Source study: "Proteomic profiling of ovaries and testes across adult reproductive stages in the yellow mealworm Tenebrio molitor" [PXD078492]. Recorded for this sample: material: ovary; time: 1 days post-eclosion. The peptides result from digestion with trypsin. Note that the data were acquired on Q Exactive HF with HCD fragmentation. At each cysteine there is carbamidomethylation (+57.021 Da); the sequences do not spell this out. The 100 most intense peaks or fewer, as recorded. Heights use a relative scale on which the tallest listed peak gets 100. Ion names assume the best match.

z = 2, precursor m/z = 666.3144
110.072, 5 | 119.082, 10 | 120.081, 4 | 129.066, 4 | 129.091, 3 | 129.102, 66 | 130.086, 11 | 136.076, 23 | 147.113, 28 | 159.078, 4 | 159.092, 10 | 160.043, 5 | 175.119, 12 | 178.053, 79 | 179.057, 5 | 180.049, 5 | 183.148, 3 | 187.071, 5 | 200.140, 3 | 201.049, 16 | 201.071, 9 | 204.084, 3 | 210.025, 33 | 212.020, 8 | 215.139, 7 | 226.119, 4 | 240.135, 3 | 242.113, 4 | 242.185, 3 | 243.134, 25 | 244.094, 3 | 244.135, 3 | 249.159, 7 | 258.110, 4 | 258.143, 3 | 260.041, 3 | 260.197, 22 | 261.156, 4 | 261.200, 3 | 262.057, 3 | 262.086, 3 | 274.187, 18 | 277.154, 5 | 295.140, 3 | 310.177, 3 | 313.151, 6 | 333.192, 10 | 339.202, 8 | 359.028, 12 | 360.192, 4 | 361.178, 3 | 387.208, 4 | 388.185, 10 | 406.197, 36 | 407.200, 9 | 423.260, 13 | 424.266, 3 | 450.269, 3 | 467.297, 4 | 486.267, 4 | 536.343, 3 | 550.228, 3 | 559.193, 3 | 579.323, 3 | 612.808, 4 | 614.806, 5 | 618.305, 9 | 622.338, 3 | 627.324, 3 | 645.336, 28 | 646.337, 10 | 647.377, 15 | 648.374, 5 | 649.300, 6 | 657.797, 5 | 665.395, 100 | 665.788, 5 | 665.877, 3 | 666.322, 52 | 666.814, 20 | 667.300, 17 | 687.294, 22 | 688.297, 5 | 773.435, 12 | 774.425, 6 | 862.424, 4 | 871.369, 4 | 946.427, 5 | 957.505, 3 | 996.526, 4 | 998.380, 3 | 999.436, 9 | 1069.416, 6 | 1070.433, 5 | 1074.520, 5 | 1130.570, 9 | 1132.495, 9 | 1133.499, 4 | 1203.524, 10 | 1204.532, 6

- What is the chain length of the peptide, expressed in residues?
  It contains 12 residues.

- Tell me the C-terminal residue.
  Lysine [K].

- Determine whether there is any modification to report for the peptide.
  Nope.

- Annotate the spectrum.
  147.113 y_1 +K
333.192 y_2 +W
645.336 y_5 +PSQ
946.427 y_8 +GED
1132.495 y_10 +GE
1203.524 y_11 +A
200.140 b_2 +KA
687.294 b_7
999.436 b_10 +PSQ
129.102 y_1-H2O
130.086 y_1-NH3
627.324 y_5-H2O
240.135 b_3-NH3
657.797 parent-NH3++
244.094 internal GEG
258.110 internal AGE
295.140 internal PSQ-H2O
313.151 internal PSQ
159.092 imm W
646.337 y_5 13C
688.297 b_7 13C
1133.499 y_10 13C
1204.532 y_11 13C

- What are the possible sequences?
  KAGEGEDPSQWK, probability 99%

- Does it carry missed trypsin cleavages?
  The peptide has 1, after K1.